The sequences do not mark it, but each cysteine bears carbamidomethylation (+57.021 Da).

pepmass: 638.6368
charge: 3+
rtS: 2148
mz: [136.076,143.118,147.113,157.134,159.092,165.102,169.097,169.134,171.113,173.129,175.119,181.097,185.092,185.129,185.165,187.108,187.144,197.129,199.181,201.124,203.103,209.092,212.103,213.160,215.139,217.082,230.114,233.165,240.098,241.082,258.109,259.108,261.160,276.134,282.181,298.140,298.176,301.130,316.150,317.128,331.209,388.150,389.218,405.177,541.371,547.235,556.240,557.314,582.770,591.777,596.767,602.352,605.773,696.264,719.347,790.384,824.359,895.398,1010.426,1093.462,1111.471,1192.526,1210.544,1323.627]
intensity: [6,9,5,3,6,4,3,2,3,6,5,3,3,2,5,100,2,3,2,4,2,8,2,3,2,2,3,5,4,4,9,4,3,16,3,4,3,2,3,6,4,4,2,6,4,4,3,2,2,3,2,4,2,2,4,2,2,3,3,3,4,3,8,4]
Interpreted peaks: 187.108 [y2 +PA], 316.150 [y3 +E], 317.128 [b3 +MGQ], 696.264 [b6 +YTD], 824.359 [b7 +K], 895.398 [b8 +A], 1010.426 [b9 +D], 1111.471 [b10 +T], 556.240 [b10^2], 1210.544 [b11 +V], 605.773 [b11^2], 1323.627 [b12 +I], 169.097 [y2-18], 298.140 [y3-18], 790.384 [y14-18^2], 1093.462 [b10-18], 547.235 [b10-18^2], 1192.526 [b11-18], 596.767 [b11-18^2], 173.129 [int(TV-28)], 185.165 [int(VI-28)], 201.124 [int(TV)], 213.160 [int(VI)], 217.082 [int(TD)], 230.114 [int(QE-28)], 233.165 [int(IF-28)], 240.098 [int(QE-18)], 258.109 [int(QE)], 261.160 [int(IF)], 276.134 [int(FQ)], 389.218 [int(IFQ)], 405.177 [int(FQE)], 136.076 [immonium Y]
Assignment: MGQYTDKADTVIFQEPA
ID confidence: 99%
Alternatives: -
Chemical formula: C84H128N20O29S; Matched intensity: 68%; Cleavages seen: 10 of 16; Protein: Aconitate hydratase B (acnB, B6EL27); Residues: 846-862; Organism: Aliivibrio salmonicida; Order not shown by the fragments: M1-Q3, Y4-D6, F13-Q14, P16-A17

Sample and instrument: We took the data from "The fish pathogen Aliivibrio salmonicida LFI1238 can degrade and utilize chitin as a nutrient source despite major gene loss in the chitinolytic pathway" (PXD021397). Sample origin: Aliivibrio salmonicida LFI1238. The sample: strain: LFI1238; medium: minimal medium with 1% beta-chitin as sole carbon source; time: mid-exponential phase. Protease for the digest: trypsin. Fragmentation was carried out by HCD, with Q Exactive as the instrument.